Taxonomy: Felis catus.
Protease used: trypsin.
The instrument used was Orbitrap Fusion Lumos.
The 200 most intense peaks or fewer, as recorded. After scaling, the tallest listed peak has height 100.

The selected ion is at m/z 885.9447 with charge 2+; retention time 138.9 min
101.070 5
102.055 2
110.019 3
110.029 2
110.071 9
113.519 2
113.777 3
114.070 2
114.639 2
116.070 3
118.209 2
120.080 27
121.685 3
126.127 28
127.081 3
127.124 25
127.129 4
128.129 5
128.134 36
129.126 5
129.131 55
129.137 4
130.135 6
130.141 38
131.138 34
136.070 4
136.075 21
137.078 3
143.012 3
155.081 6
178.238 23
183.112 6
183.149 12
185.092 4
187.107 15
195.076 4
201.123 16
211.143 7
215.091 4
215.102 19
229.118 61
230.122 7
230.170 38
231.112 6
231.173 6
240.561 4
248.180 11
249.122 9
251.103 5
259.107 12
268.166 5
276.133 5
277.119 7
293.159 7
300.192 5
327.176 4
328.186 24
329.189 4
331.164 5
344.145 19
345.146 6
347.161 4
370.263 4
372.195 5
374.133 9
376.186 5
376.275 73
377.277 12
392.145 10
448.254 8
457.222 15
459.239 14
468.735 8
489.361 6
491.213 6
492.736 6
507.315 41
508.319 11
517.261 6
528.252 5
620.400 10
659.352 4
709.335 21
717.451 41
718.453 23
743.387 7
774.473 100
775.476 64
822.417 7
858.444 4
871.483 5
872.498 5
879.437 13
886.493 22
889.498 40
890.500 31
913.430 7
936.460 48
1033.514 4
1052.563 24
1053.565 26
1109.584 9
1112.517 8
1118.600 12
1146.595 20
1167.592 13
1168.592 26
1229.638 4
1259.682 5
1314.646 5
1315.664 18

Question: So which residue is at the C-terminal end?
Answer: Lysine (K)

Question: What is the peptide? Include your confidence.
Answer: IDVEFDYDGPLMK(tmt)
Probability: 99%

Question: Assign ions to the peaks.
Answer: y1 at 376.28; y2 at 507.32; y3 at 620.40; y4 at 717.45; y5 at 774.47; y6 at 889.50; y7 at 1052.56; y8 at 1167.59; y9 at 1314.65; b2 at 229.12; b3 at 328.19; y6-H2O at 871.48; a2 at 201.12; a3 at 300.19; int. GP at 155.08; int. PL-CO at 183.15; int. DV-CO at 187.11; int. PL at 211.14; int. DV at 215.10; int. EF-CO at 249.12; int. EF-H2O at 259.11; int. GPL at 268.17; int. EF at 277.12; int. DVE at 344.15; int. EFD-H2O at 374.13; int. VEF at 376.19; int. EFD at 392.15; int. DVEF at 491.21; imm E at 102.06; imm F at 120.08; imm Y at 136.08; cleaved tag at 230.17; reporter at 126.13; reporter at 127.12; reporter at 127.13; reporter at 128.13; reporter at 128.13; reporter at 129.13; reporter at 129.13; reporter at 129.14; reporter at 130.14; reporter at 130.14; reporter at 131.14; imm Y iso1 at 137.08; b2 iso1 at 230.12; cleaved tag iso1 at 231.17; b3 iso1 at 329.19; int. DVE iso1 at 345.15; y1 iso1 at 377.28; y2 iso1 at 508.32; y4 iso1 at 718.45; y5 iso1 at 775.48; y6 iso1 at 890.50; y7 iso1 at 1053.57

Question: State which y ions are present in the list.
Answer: y1, y2, y3, y4, y5, y6, y7, y8 and y9.

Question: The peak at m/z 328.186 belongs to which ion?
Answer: The ion b3 gives the peak at m/z 328.186; it corresponds to the first 3 residues (IDV), charge 1+.